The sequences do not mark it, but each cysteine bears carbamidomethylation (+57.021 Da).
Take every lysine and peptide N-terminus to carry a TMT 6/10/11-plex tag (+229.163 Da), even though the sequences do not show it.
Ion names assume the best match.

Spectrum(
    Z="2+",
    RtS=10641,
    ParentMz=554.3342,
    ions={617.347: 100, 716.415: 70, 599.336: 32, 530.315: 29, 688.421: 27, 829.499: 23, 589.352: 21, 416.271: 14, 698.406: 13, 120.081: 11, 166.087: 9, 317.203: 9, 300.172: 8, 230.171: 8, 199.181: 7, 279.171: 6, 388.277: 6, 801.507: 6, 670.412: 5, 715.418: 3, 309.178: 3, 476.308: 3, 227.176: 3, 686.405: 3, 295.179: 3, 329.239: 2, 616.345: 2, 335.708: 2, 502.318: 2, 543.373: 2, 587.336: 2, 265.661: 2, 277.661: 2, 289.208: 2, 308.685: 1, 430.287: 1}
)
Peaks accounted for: 166.087 (y(1)), 279.171 (y(2)), 317.203 (b(1)), 416.271 (b(2)), 530.315 (b(3)), 617.347 (b(4)), 716.415 (b(5)), 829.499 (b(6)), 599.336 (b(4)-H2O), 698.406 (b(5)-H2O), 289.208 (a(1)), 388.277 (a(2)), 502.318 (a(3)), 589.352 (a(4)), 688.421 (a(5)), 801.507 (a(6)), 199.181 (int(LL-CO)), 227.176 (int(LL)), 120.081 (imm. F), 230.171 (intact tag)
Likeliest peptide: SVNSVLLF
Confidence in the match: very high
Could also be: none
Calculated monoisotopic mass: 1106.6539 Da
Explained intensity: 90%
Bonds covered: 7 of 7
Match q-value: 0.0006
Protein match: Heterogeneous nuclear ribonucleoprotein L (HNRNPL, P14866)
Protein positions: 190-197
Protein's organism: Homo sapiens
Termini: one end was not made by the enzyme
Order not shown by the fragments: none

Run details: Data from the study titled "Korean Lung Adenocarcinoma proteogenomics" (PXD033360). Sample from Homo sapiens. Recorded for this sample: material: lung tissue; clinical group: never-smoker lung adenocarcinoma without EGFR or ALK alteration; extract: tryptic peptides, high-pH reversed-phase fraction, global proteome; fraction: 15. The proteins had been digested by trypsin. Spectra were acquired by HCD fragmentation; the instrument was Q Exactive.